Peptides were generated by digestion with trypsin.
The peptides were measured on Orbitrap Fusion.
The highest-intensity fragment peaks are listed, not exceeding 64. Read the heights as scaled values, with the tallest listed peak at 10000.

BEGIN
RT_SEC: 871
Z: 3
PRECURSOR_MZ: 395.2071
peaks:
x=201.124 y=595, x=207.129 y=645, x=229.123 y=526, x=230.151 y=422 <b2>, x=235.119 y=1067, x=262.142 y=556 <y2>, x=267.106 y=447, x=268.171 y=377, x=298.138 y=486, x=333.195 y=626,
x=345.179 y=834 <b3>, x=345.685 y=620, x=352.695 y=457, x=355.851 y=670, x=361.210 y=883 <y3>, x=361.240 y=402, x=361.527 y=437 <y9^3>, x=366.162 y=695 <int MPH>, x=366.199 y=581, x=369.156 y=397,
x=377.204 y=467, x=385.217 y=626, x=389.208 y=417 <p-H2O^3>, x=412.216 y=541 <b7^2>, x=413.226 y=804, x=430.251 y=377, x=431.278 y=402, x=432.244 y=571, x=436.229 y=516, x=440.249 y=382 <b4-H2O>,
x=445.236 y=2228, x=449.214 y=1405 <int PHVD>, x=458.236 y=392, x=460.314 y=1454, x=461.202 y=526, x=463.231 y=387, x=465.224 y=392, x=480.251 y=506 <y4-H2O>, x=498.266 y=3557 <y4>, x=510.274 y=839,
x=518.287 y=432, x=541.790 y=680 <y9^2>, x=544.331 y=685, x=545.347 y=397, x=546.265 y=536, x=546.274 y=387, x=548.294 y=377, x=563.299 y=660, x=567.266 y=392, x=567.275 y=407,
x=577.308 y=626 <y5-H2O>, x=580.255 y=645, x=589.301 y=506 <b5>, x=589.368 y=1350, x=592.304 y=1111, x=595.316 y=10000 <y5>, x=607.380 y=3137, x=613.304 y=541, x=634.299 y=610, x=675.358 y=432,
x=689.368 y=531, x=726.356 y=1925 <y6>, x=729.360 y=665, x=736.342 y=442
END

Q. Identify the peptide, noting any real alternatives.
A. TKDIMPHVDK (almost certain)